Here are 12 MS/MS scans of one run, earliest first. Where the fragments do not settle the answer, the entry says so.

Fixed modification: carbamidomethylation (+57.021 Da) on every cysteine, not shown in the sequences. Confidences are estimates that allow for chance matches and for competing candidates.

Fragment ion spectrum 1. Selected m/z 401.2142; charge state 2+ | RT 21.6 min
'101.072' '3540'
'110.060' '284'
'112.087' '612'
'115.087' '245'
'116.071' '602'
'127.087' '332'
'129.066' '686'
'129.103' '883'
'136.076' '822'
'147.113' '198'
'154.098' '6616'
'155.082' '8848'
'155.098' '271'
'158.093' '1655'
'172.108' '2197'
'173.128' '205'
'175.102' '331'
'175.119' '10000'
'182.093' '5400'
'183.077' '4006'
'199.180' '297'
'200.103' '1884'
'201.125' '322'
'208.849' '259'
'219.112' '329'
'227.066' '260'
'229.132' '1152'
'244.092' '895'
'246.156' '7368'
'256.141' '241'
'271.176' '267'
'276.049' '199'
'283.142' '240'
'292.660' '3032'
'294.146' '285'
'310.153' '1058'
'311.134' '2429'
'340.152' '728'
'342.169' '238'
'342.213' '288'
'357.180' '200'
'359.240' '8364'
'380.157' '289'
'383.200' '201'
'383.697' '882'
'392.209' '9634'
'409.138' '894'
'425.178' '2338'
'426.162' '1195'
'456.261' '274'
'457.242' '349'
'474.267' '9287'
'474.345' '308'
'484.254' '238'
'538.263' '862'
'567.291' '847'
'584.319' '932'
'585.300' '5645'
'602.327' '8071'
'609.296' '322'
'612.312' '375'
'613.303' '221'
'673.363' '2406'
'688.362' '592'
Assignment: QAQDLAR (confident)
Calculated monoisotopic mass: 800.4141 Da; Cleavages seen: 6 of 6; Precursor neutral mass: 800.414 Da
Identified fragments:
a1 101.072
immonium R-NH3 112.087
y1-NH3 158.093
a2 172.108
y1 175.119
b2-H2O 182.093
b2-NH3 183.077
b2 200.103
y2-NH3 229.132
QD internal 244.092
y2 246.156
y5-H2O++ 292.660
b3-H2O 310.153
b3-NH3 311.134
y3-NH3 342.213
QDL internal 357.180
y3 359.240
precursor-H2O++ 392.209
b4-H2O 425.178
b4-NH3 426.162
y4-H2O 456.261
y4-NH3 457.242
y4 474.267
b5-H2O 538.263
y5-H2O 584.319
y5-NH3 585.300
y5 602.327
b6-H2O 609.296
y6 673.363

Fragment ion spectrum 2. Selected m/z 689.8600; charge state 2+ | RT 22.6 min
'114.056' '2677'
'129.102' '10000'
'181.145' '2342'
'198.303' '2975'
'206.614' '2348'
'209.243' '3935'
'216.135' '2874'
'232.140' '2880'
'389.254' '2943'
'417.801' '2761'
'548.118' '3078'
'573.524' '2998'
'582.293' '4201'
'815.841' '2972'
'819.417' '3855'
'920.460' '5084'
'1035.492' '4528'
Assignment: KSKDTVSEDTIR (fairly confident)
Calculated monoisotopic mass: 1377.7100 Da; Cleavages seen: 5 of 11; Precursor neutral mass: 1377.705 Da
Identified fragments:
b2 216.135
y3 389.254
y10++ 582.293
y7 819.417
y8 920.460
y9 1035.492

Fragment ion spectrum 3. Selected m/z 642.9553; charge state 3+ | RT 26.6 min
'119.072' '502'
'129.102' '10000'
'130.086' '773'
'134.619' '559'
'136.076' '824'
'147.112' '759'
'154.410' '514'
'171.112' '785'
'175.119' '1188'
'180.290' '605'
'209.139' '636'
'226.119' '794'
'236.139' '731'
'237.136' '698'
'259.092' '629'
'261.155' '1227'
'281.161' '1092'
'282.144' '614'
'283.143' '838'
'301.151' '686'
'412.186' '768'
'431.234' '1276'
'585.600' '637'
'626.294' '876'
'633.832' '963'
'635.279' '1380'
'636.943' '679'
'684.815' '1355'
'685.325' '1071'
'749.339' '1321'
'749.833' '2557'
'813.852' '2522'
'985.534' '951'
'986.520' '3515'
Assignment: GDKEEVAYEERACEGGK (fairly confident)
Calculated monoisotopic mass: 1925.8425 Da; Cleavages seen: 6 of 16; Precursor neutral mass: 1925.844 Da
Identified fragments:
y1-H2O 129.102
y1-NH3 130.086
immonium Y 136.076
y1 147.112
y3 261.155
b3-H2O 283.143
b3 301.151
b4-H2O 412.186
y11++ 635.279
precursor-H2O+++ 636.943
y12++ 684.815
y13++ 749.339
y14++ 813.852

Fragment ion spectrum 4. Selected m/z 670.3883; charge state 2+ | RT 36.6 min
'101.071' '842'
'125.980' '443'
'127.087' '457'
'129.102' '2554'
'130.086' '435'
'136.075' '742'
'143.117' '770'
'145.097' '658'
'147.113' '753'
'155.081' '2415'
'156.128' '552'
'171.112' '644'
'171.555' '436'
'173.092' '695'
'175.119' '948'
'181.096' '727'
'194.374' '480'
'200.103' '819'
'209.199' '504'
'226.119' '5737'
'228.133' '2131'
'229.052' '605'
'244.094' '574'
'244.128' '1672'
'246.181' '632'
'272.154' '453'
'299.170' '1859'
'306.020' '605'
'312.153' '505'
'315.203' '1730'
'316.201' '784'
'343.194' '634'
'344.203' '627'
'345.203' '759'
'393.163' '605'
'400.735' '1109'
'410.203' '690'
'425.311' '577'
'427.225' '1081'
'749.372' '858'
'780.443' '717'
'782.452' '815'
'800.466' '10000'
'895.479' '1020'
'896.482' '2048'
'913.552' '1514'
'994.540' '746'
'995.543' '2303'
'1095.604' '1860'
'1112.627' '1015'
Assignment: INAQLPLTDKAR (fairly confident)
Calculated monoisotopic mass: 1338.7619 Da; Cleavages seen: 5 of 11; Precursor neutral mass: 1338.762 Da
Identified fragments:
immonium Q 101.071
y1 175.119
b2 228.133
b3 299.170
y7++ 400.735
b4-NH3 410.203
b4 427.225
y7-H2O 782.452
y7 800.466
y8 913.552
y10-NH3 1095.604
y10 1112.627

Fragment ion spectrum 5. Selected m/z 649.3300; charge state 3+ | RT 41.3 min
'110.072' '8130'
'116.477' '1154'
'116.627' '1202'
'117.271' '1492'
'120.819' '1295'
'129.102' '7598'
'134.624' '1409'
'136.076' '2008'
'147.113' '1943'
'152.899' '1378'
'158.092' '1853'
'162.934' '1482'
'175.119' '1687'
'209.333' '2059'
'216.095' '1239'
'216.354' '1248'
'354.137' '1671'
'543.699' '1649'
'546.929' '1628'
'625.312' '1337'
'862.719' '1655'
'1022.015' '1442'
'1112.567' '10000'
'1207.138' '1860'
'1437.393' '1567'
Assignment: unknown
Precursor neutral mass: 1944.968 Da

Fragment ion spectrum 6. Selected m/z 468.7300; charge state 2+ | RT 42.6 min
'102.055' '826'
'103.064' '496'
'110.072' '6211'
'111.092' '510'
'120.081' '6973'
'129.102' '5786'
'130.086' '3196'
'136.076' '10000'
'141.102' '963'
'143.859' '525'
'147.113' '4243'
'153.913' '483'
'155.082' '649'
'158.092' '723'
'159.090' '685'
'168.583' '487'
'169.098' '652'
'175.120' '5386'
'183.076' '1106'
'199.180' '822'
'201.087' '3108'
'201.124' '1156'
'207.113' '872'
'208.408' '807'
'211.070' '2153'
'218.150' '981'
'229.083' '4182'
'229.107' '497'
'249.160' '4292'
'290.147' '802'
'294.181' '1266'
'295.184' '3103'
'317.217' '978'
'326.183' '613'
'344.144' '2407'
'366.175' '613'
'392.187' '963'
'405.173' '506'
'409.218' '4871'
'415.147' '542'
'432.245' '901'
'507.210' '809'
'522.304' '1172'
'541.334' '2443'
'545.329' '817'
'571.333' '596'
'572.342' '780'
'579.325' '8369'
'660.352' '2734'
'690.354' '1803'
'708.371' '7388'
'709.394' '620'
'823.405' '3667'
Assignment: unknown
Precursor neutral mass: 935.445 Da

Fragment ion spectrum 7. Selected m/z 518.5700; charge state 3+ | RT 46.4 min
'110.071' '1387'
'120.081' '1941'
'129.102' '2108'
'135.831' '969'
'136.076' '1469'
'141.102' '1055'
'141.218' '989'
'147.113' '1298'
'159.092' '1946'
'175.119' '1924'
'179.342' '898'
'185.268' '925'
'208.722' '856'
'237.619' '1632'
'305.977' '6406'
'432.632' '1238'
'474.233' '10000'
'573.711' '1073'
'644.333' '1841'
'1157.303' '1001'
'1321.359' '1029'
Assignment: no reliable match
Precursor neutral mass: 1552.688 Da

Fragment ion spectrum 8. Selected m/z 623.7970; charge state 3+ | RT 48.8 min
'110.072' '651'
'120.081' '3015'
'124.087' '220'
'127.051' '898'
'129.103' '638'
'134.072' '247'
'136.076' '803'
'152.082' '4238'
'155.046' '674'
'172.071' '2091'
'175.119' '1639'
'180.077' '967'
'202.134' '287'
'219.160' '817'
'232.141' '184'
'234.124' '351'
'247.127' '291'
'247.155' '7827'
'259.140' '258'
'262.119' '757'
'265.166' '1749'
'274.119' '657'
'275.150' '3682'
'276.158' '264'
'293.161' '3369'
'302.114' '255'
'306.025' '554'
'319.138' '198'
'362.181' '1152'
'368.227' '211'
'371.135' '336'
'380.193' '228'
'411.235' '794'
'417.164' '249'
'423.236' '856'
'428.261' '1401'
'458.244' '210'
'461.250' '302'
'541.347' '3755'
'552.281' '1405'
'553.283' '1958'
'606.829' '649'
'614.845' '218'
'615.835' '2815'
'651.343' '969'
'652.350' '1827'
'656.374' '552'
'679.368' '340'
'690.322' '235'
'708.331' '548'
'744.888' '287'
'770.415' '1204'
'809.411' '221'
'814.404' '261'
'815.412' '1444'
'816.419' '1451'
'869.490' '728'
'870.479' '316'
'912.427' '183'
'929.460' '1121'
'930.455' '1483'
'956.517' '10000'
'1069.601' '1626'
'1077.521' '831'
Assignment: unassigned
Precursor neutral mass: 1868.369 Da
Part of the spectrum fits: GNFNYVEFTR, 2+, precursor 623.80. Ions: b2 172.071, y1 175.119, b3 319.138, y3 423.236, y4 552.281, y5 651.343, y6 814.404

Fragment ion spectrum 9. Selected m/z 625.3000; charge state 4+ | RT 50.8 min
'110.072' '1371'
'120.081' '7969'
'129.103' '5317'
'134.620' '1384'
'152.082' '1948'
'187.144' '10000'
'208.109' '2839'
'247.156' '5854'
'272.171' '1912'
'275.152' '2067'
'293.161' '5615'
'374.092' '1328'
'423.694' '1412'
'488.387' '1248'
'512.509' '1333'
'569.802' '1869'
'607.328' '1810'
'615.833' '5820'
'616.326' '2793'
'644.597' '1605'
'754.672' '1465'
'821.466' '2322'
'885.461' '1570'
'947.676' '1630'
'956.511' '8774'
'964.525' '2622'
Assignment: no confident match
Precursor neutral mass: 2497.171 Da

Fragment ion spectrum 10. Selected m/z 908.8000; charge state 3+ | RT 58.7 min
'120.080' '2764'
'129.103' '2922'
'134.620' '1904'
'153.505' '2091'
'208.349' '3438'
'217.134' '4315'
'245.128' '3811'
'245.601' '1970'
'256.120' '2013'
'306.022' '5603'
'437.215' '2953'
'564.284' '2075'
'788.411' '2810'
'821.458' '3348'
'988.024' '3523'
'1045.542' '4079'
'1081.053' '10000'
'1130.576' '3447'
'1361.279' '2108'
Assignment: YGPFVADFADKLNEQKLAQLEEAK (fairly confident)
Calculated monoisotopic mass: 2723.3806 Da; Cleavages seen: 6 of 23; Precursor neutral mass: 2723.378 Da
Identified fragments:
immonium F 120.080
y1-H2O 129.103
PF-CO internal 217.134
PF internal 245.128
b5 564.284
y7 788.411
y14++ 821.458
y17++ 988.024
y18++ 1045.542
y19++ 1081.053
y20++ 1130.576

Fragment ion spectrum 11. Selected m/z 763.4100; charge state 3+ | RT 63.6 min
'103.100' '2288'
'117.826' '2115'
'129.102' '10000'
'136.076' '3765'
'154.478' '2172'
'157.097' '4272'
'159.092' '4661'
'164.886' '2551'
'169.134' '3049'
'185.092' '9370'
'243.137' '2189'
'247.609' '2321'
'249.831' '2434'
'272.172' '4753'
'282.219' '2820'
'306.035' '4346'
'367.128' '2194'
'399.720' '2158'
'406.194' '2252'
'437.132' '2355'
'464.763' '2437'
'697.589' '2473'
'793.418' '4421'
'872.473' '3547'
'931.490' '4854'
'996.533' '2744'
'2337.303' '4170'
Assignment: no peptide assigned
Precursor neutral mass: 2287.208 Da

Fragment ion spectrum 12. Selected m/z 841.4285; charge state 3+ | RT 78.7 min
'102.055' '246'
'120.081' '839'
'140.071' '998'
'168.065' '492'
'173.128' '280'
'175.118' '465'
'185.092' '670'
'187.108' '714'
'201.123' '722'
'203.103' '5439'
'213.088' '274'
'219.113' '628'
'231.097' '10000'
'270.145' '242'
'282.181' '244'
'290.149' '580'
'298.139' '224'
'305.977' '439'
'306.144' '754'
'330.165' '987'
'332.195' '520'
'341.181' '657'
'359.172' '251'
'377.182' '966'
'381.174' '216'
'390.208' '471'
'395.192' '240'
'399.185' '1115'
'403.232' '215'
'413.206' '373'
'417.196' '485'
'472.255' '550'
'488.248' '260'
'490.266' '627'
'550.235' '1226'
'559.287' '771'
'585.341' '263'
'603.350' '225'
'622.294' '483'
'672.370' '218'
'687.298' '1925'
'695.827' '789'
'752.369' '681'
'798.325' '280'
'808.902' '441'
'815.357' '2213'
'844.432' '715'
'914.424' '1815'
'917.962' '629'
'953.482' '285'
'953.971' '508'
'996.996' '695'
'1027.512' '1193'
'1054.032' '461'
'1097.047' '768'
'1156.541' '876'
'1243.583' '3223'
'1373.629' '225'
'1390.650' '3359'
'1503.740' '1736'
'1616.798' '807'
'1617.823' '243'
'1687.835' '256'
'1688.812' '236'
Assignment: TEVSLSAFALLFSELVQHCQSR (confident)
Calculated monoisotopic mass: 2521.2635 Da; Cleavages seen: 19 of 21; Precursor neutral mass: 2521.264 Da
Identified fragments:
immonium E 102.055
immonium F 120.081
SL-CO internal 173.128
y1 175.118
VS internal 187.108
SL internal 201.123
a2 203.103
b2-H2O 213.088
AF internal 219.113
b2 231.097
AFA internal 290.149
SAF internal 306.144
b3 330.165
FAL internal 332.195
SAFA internal 377.182
y3 390.208
b4-H2O 399.185
AFAL internal 403.232
b4 417.196
y4 550.235
y10++ 622.294
y5 687.298
y11++ 695.827
y12++ 752.369
y6-NH3 798.325
y13++ 808.902
y6 815.357
y14++ 844.432
y7 914.424
y15++ 917.962
y16++ 953.482
y17++ 996.996
y8 1027.512
y19++ 1097.047
y9 1156.541
y10 1243.583
y11-NH3 1373.629
y11 1390.650
y12 1503.740
y13 1616.798
y14 1687.835

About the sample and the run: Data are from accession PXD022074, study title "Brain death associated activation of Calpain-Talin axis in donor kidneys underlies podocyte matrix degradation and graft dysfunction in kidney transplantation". The sample was sourced from Homo sapiens. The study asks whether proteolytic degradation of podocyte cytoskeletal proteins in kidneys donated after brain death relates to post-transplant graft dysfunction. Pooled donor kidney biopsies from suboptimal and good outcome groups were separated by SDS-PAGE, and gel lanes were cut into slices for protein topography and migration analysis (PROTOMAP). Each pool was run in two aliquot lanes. Sample conditions: run type: fraction series; material: kidney cortex biopsy, pooled; fraction: gel slice 20. Protease for the digest: trypsin. Which instrument? Q Exactive HF.